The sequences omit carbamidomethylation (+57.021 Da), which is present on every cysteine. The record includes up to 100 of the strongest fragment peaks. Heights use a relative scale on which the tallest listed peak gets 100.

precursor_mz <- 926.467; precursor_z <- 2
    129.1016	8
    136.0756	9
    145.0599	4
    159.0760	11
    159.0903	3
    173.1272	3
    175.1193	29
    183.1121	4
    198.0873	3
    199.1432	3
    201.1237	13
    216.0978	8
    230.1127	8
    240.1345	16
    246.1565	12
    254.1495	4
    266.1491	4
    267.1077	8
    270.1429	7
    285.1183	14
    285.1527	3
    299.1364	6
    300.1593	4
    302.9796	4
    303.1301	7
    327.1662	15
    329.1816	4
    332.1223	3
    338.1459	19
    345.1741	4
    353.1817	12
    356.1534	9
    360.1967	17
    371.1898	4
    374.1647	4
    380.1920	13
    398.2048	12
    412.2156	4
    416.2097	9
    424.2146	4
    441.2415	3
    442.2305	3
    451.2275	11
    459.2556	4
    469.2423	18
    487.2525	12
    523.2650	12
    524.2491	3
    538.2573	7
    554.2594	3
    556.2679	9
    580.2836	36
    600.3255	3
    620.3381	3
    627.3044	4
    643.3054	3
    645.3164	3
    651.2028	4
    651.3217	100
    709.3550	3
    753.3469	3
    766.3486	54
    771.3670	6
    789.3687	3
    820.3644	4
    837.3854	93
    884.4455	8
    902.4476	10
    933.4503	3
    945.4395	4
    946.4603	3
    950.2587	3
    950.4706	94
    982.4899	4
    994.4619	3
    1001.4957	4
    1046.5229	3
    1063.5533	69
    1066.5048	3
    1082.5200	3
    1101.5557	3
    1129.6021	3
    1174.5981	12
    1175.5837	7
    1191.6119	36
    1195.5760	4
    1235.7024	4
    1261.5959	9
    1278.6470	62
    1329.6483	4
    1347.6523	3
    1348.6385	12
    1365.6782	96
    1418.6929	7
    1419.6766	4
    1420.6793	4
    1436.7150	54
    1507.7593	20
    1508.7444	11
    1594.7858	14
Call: GSLSAASSQLLADAGYNAR, 99%
PTMs: none | Calculated monoisotopic mass: 1850.9123 Da | Backbone bonds with an ion: 17 of 18 | Protein: ATP phosphoribosyltransferase (hisG, Q0RBH3) | Residues: 12-30 | Residues the ladder does not order: G1-S2
Fragment matches: 175.1193 [y1] | 246.1565 [y2] | 360.1967 [y3] | 523.2650 [y4] | 580.2836 [y5] | 651.3217 [y6] | 766.3486 [y7] | 837.3854 [y8] | 950.4706 [y9] | 1063.5533 [y10] | 1191.6119 [y11] | 1278.6470 [y12] | 1365.6782 [y13] | 1436.7150 [y14] | 1507.7593 [y15] | 1594.7858 [y16] | 145.0599 [b2] | 345.1741 [b4] | 416.2097 [b5] | 487.2525 [b6] | 789.3687 [b9] | 820.3644 [y8-NH3] | 933.4503 [y9-NH3] | 1046.5229 [y10-NH3] | 1348.6385 [y13-NH3] | 1418.6929 [y14-H2O] | 1419.6766 [y14-NH3] | 240.1345 [b3-H2O] | 327.1662 [b4-H2O] | 398.2048 [b5-H2O] | 469.2423 [b6-H2O] | 556.2679 [b7-H2O] | 643.3054 [b8-H2O] | 771.3670 [b9-H2O] | 884.4455 [b10-H2O] | 459.2556 [a6] | 159.0760 [internal-SA] | 173.1272 [internal-SL-CO] | 183.1121 [internal-SL-H2O] | 198.0873 [internal-SQ-H2O] | 201.1237 [internal-SL] | 216.0978 [internal-SQ] | 230.1127 [internal-SAA] | 285.1183 [internal-SSQ-H2O] | 303.1301 [internal-SSQ] | 329.1816 [internal-SQL] | 371.1898 [internal-LADA] | 374.1647 [internal-ASSQ] | 136.0756 [immonium Y] | 1420.6793 [y14-NH3 M+1]

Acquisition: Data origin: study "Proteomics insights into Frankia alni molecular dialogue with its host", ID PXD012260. The sample is from Frankia alni ACN14a. Sample conditions: strain: ACN14a. Digest: trypsin. Instrument for these spectra: Q Exactive.